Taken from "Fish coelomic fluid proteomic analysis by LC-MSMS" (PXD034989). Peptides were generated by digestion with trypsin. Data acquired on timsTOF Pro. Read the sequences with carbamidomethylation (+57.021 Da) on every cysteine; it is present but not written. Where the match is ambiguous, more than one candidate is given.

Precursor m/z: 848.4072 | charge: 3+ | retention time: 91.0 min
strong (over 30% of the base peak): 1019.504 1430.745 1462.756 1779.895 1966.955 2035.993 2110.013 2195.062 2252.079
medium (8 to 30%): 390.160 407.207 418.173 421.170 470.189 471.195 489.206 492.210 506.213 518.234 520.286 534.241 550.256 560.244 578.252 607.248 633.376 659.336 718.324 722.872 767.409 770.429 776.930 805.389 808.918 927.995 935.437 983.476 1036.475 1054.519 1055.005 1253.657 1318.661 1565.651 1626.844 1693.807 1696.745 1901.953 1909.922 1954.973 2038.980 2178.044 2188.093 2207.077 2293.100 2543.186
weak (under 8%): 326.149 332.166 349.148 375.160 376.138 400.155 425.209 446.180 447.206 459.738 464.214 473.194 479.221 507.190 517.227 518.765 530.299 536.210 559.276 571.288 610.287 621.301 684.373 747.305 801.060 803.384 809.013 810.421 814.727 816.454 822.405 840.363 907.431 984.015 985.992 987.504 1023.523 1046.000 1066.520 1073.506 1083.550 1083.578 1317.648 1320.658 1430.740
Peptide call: SGFGSAAGEYWLGLETM[Oxidation]HLLTMR, firm, 99%
Molecular formula: C113H171N29O34S2
Matched intensity: 36%
Bonds covered: 12 of 22
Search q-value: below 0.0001
Measured neutral mass: 2542.200 Da
Fragment matches: 349.148 (b4); 407.207 (y3); 418.173 (b5-H2O); 421.170 (internal-AGEY); 489.206 (b6-H2O); 520.286 (y4); 536.210 (internal-GEYW); 560.244 (b7-H2O); 578.252 (b7); 633.376 (y5); 659.336 (y11++); 770.429 (y6); 808.918 (y13++); 983.476 (y16++); 1046.000 (y18-NH3++); 1054.519 (y18++); 1253.657 (y11-CH4SO); 1317.648 (y11); 1430.745 (y12); 1779.895 (y14); 1901.953 (y16-CH4SO); 2178.044 (y19-NH3); 2188.093 (y20-CH4SO); 2195.062 (y19); 2252.079 (y20); 2543.186 (precursor)